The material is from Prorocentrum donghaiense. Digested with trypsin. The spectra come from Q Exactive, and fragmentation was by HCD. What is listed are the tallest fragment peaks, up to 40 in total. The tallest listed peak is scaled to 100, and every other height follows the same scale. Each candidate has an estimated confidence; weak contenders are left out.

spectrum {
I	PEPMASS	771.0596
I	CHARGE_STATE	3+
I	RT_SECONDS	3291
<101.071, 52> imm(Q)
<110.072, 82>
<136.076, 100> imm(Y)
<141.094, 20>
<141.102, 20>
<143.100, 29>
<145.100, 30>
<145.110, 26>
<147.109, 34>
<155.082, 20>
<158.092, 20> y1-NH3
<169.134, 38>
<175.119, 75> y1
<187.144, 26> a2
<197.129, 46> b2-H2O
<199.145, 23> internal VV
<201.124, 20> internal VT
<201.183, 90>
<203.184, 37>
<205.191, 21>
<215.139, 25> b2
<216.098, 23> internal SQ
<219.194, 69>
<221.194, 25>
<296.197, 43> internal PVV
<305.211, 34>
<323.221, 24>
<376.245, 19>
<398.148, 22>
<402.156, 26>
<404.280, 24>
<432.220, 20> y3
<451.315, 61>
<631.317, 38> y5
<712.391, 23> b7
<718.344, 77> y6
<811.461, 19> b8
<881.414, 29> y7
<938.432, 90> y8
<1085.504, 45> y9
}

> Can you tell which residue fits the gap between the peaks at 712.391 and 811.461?
The residue mass of valine (V) is 99.068, which matches the gap of 99.070.

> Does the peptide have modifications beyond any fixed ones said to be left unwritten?
No, nothing to report.

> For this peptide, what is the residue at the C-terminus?
R, that is, arginine.

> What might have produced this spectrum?
LTDSPVVVVTSQFGYSAQQER
Estimated confidence: 99%
Also possible: none in contention

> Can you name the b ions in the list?
b2, b7 and b8.

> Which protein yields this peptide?
Histidine kinase/HSP90-like ATPase domain-containing protein (PCOR1329_LOCUS67706, A0ABN9WIJ9, Prorocentrum cordatum), residues 655 to 675; number of other genes with the same peptide: 1.